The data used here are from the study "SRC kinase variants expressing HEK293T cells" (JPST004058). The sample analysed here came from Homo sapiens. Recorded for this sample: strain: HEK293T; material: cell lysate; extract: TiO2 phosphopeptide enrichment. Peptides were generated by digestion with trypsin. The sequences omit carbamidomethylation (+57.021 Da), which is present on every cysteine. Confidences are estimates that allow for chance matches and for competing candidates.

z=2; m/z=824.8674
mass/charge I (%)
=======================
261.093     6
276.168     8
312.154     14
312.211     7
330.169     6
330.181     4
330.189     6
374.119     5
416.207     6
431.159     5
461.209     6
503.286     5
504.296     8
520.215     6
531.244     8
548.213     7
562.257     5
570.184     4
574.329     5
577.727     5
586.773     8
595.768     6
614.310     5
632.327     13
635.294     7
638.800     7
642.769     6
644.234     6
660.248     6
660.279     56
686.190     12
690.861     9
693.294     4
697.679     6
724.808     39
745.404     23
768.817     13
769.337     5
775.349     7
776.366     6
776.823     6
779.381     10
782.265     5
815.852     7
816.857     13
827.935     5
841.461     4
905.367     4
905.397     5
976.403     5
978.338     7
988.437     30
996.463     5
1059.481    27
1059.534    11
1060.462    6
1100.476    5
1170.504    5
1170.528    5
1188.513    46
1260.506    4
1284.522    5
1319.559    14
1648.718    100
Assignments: 503.286 is y4, 632.327 is y5, 745.404 is y6, 988.437 is y7, 1059.481 is y8, 1188.513 is y9, 1319.559 is y10, 660.279 is y10++, 724.808 is y11++, 330.169 is b3, 461.209 is b4, 1260.506 is b10, 614.310 is y5-H2O, 1170.504 is y9-H2O, 312.154 is b3-H2O, 815.852 is precursor-H2O++, 1648.718 is precursor, 261.093 is EM internal
Best hit: LSEMEAY(+79.97)LENIEK (secure)
Mods: phosphorylation on Y7; Calculated mass: 1647.7103 Da; Precursor error: +6.0 ppm; Share of listed intensity explained: 58%; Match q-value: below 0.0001; Taxon: Homo sapiens; Order not shown by the fragments: L1-S2, I11-K13